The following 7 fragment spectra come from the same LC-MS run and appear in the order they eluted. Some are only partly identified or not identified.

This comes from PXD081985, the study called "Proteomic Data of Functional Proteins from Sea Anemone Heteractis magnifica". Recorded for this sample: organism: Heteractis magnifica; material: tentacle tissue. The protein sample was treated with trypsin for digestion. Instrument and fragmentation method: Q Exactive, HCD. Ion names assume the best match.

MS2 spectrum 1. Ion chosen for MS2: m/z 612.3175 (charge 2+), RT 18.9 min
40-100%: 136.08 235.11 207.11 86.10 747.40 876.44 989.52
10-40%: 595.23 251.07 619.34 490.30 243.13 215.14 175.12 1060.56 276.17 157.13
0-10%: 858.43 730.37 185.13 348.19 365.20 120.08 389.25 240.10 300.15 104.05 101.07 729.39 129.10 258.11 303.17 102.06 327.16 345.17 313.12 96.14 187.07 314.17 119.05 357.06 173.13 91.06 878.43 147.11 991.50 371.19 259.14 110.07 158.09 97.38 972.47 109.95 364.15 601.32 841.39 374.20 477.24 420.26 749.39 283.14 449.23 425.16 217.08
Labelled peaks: nothing assigned
Best match: no reliable match

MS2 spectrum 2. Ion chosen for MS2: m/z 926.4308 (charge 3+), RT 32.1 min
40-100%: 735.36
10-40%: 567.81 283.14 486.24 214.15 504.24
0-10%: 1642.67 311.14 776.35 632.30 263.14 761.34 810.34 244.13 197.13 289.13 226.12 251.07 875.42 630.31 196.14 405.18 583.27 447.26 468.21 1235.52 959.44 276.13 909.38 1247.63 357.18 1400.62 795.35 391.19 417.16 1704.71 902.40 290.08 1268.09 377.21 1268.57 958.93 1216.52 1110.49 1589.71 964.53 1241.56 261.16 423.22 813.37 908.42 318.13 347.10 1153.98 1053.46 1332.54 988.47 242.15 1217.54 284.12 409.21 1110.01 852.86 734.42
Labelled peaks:
- y3 +TTR, 377.21
- y7, 810.34
- y9 +KD, 1053.46
- y10 +Y, 1216.52
- y14, 1589.71
- y14++, 795.35
- y15 +D, 1704.71
- y15++, 852.86
- y16++ +V, 902.40
- y17++ +L, 958.93
- y22++, 1217.54
- y23++ +T, 1268.09
- b2 +QI, 242.15
- y5-NH3++, 318.13
- a2, 214.15
- y17++ 13C, 959.44
Best match: QITTDSTLLVDTGSQYKDGTC(cam)DTTR via the M+1 peak (tentative); or Q(deam)ITTDSTLLVDTGSQYKDGTC(cam)DTTR (doubtful)
The 1 Da shift has two readings: isotope or deamidation.

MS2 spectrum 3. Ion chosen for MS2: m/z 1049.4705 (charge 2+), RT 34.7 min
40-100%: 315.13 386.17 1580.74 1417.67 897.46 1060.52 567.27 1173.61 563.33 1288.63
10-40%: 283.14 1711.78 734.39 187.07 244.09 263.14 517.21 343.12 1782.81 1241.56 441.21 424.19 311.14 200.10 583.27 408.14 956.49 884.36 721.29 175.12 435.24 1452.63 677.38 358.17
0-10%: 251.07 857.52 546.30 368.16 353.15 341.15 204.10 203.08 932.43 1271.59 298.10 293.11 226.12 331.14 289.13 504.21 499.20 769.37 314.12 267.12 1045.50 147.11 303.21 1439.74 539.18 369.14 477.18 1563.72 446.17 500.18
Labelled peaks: nothing assigned
Best match: no peptide assigned

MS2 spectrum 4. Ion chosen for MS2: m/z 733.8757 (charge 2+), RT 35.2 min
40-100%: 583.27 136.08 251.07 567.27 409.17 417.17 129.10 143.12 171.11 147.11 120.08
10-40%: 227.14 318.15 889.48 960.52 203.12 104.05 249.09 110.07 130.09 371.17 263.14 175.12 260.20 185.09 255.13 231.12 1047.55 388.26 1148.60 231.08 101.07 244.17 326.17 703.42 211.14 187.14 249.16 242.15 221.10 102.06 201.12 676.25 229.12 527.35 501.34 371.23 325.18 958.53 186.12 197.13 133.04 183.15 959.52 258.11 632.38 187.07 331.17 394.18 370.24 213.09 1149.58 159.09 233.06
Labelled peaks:
- y1 +K, 147.11
- y2 +I, 260.20
- y3 +Q, 388.26
- y4 +L, 501.34
- y5 +M, 632.38
- y6 +A, 703.42
- y8 +GE, 889.48
- y9 +A, 960.52
- y10 +S, 1047.55
- y11 +T, 1148.60
- b2 +GI, 171.11
- b3 +M(ox), 318.15
- y1-H2O, 129.10
- y1-NH3, 130.09
- y3-H2O, 370.24
- y3-NH3, 371.23
- a2, 143.12
- internal AGE, 258.11
- imm. Q, 101.07
- imm. E, 102.06
- imm. M, 104.05
Best match: GIM(ox)TSAGEAMLQIK via the M+1 peak (confident)

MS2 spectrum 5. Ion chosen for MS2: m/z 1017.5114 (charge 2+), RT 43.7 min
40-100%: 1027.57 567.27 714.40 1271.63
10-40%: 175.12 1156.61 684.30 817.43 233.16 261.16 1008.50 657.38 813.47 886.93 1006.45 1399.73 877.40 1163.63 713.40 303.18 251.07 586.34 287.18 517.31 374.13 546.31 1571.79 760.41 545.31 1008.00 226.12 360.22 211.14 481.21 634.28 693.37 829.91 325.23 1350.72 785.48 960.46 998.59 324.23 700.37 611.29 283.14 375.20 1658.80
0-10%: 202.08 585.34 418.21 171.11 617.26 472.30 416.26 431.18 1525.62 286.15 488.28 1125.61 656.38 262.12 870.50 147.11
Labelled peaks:
- y1 +R, 175.12
- y2 +Q, 303.18
- y3 +I, 416.26
- y4 +T, 517.31
- y6 +GW, 760.41
- y7 +G, 817.43
- y9 +PL, 1027.57
- y10 +E, 1156.61
- y11 +D, 1271.63
- y12 +K, 1399.73
- y12++, 700.37
- y14 +GD, 1571.79
- y15 +S, 1658.80
- y15++, 829.91
- y16++ +N, 886.93
- y17++ +F, 960.46
- b2 +LF, 261.16
- b3 +N, 375.20
- b6 +SGD, 634.28
- b8 +KD, 877.40
- b9 +E, 1006.45
- y2-NH3, 286.15
- b6-NH3, 617.26
- a2, 233.16
- prec-H2O++, 1008.00
- prec-NH3++, 1008.50
- internal LG, 171.11
- internal NS, 202.08
- internal PL, 211.14
- internal FN, 262.12
- internal NSGD, 374.13
Best match: LFNSGDKDEPLGGWTIQR via the M+1 peak (confident)

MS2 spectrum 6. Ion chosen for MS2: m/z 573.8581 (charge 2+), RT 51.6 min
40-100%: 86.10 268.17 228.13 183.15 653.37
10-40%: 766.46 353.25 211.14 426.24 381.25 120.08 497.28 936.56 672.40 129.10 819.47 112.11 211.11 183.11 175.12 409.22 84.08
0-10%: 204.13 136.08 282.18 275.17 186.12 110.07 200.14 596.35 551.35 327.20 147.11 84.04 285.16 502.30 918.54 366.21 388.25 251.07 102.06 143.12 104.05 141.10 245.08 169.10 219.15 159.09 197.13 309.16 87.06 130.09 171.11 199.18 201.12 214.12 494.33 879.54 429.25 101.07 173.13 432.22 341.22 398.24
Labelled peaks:
- y1 +R, 175.12
- y4 +PPG, 426.24
- y5 +A, 497.28
- y6 +V, 596.35
- y7 +G, 653.37
- y8 +L, 766.46
- y9 +I, 879.54
- y10 +G, 936.56
- b2 +(+26)-AL, 211.14
- b3 +G, 268.17
- b4 +I, 381.25
- b5 +L, 494.33
- b6 +G, 551.35
- y4-NH3, 409.22
- a2, 183.15
- a4, 353.25
- internal AP-CO, 141.10
- internal LG-CO, 143.12
- internal AP, 169.10
- internal LG, 171.11
- internal GVA, 228.13
- internal GILG, 341.22
- imm. L/I, 86.10
Best match: (+26)-ALGILGVAPPGR (fairly confident)

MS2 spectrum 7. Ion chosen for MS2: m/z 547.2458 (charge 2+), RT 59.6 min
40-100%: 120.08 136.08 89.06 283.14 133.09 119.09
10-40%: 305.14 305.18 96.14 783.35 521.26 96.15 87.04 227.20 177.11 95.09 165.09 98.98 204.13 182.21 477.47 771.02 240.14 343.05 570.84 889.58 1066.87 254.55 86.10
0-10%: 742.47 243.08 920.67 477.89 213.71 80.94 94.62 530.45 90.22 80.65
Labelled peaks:
- y2 +GK, 204.13
- y3 +T, 305.18
- y5 +SE, 521.26
- y7 +FD, 783.35
- a2, 283.14
- imm. F, 120.08
- imm. Y, 136.08
Best match: FYFDSETGK (leaning)